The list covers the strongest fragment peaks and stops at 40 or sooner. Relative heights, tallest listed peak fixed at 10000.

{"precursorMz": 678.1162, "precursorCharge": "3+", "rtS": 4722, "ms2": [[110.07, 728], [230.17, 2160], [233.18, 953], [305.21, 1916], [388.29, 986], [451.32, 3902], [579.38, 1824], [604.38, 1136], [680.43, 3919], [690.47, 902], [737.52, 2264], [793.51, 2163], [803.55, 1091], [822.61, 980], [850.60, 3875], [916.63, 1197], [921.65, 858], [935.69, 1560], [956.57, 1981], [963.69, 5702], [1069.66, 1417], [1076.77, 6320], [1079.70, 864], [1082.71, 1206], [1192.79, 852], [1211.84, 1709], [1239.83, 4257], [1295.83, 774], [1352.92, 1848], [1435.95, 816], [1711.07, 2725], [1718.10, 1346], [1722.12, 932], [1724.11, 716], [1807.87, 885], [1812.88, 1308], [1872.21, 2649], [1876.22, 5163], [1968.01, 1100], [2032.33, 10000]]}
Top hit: [+304.2071]-K[+304.2071]LILYLTQK[+304.2071]
Reliability: high
PTMs: a TMTpro tag on the N-terminus, a TMTpro tag on K1 and a TMTpro tag on K9; Monoisotopic mass: 2031.3278 Da; Precursor error: -0.5 ppm; Backbone bonds with an ion: 8 of 8; Measured neutral mass: 2031.327 Da
Fragment ions:
451.32 → y1
579.38 → y2
680.43 → y3
793.51 → y4
956.57 → y5
1069.66 → y6
1295.83 → y8
737.52 → b1
850.60 → b2
963.69 → b3
1076.77 → b4
1239.83 → b5
1352.92 → b6
1435.95 → b7-H2O
822.61 → a2
935.69 → a3
1211.84 → a5
2032.33 → precursor
305.21 → intact tag

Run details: Organism: Rattus norvegicus. Conditions of this sample: material: hippocampus; time: young adult (8 weeks old at start); tmt mix: ethanol gavage and water gavage rats; fraction: 13. Digestion: trypsin. The measurements were made on Q Exactive HF.